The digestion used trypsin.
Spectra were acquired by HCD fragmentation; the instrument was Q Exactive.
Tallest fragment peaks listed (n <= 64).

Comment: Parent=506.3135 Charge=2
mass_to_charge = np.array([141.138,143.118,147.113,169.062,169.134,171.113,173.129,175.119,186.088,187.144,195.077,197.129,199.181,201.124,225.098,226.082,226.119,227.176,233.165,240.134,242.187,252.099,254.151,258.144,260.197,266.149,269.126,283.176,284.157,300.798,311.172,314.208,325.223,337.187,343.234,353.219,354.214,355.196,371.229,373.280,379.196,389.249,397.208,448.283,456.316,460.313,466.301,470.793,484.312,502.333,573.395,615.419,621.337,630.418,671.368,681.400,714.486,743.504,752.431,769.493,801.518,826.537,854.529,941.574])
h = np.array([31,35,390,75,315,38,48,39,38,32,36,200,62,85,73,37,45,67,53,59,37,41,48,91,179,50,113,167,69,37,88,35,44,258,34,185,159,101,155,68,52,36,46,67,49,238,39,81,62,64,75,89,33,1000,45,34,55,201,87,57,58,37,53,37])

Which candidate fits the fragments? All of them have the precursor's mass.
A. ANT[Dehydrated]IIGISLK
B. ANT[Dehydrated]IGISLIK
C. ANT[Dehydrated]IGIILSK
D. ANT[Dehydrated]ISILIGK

B, ANT[Dehydrated]IGISLIK. How many b and y ions does each candidate match? 10 for A, 12 for B, 9 for C and 7 for D.

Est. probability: 90%
Explained peaks: y1 = 147.113, y2 = 260.197, y3 = 373.280, y4 = 460.313, y5 = 573.395, y6 = 630.418, y7 = 743.504, y8 = 826.537, y9²⁺ = 470.793, b2 = 186.088, b3 = 269.126, b8 = 752.431, y2-H2O = 242.187, b2-NH3 = 169.062, b3-NH3 = 252.099, b7-H2O = 621.337, int IG-CO = 143.118, int T[Dehydrated]I-CO = 169.134, int IG = 171.113, int IS-CO = 173.129, int T[Dehydrated]I = 197.129, int LI-CO = 199.181, int IS = 201.124, int LI = 227.176, int GIS-H2O = 240.134, int T[Dehydrated]IG = 254.151, int GIS = 258.144, int NT[Dehydrated]I = 311.172, int ISL = 314.208, int IGIS = 371.229